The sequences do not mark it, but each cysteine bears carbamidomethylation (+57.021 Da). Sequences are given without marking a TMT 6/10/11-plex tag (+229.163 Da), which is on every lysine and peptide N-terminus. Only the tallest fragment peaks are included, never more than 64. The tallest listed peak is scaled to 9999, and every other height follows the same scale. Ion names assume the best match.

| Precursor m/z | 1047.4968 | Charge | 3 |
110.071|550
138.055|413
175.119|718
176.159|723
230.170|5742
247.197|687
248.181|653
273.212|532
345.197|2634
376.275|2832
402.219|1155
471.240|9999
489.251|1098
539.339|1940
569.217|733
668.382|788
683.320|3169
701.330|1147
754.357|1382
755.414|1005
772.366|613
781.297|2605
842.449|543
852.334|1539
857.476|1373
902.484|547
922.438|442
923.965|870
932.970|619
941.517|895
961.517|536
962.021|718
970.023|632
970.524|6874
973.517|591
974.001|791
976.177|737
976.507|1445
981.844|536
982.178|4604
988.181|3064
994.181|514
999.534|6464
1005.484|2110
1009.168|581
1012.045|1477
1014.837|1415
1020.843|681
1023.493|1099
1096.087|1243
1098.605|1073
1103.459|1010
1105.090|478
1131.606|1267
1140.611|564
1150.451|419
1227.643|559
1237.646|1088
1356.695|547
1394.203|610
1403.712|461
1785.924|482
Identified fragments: tag ion = 230.170; b1 = 345.197; y1 = 376.275; b2 = 402.219; b3-H3PO4 = 471.240; y2 = 539.339; b3 = 569.217; y3 = 668.382; b5-H3PO4 = 683.320; b6-H3PO4 = 754.357; y4 = 755.414; b5 = 781.297; internal PEKEE = 842.449; b6 = 852.334; y10^2+ = 857.476; y5 = 902.484; internal PEKEEV = 941.517; y12-H2O^2+ = 961.517; y12-H2O^2+ isotope = 962.021; y12^2+ = 970.524; y6 = 999.534; y13-H3PO4^2+ = 1012.045; p-H3PO4^3+ = 1014.837; y15-H3PO4^2+ = 1096.087; y7 = 1098.605; b9-H3PO4 = 1103.459; y16-H3PO4^2+ = 1131.606; y8 = 1227.643; y18-H3PO4^2+ = 1237.646; y9 = 1356.695
Peptide candidates:
1) DGS[Phospho]PDAPAT[Phospho]PEKEEVPFSEYK (almost certain, 99%)
Calculated monoisotopic mass: 3139.4648 Da
Precursor error: +1.2 ppm
Intensity explained: 68%
Backbone bonds with an ion: 16 of 20
From protein: Microtubule-associated protein 2 (Map2, P15146)
Precursor neutral mass: 3139.469 Da
Order not fixed by the main ion series: P4-D5, P7-T9, P10-E11

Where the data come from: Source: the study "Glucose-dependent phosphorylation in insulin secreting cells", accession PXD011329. Organism: Rattus norvegicus. Recorded for this sample: strain: INS-1E; material: cell lysate; medium: Krebs-Ringer bicarbonate HEPES buffer; extract: TiO2 phosphopeptide-enriched; multiplexed conditions: high glucose 16.7 mM and low glucose 2.5 mM at 5, 30 and 60 min. Protein digestion was performed with trypsin. Instrument for these spectra: LTQ Orbitrap Elite.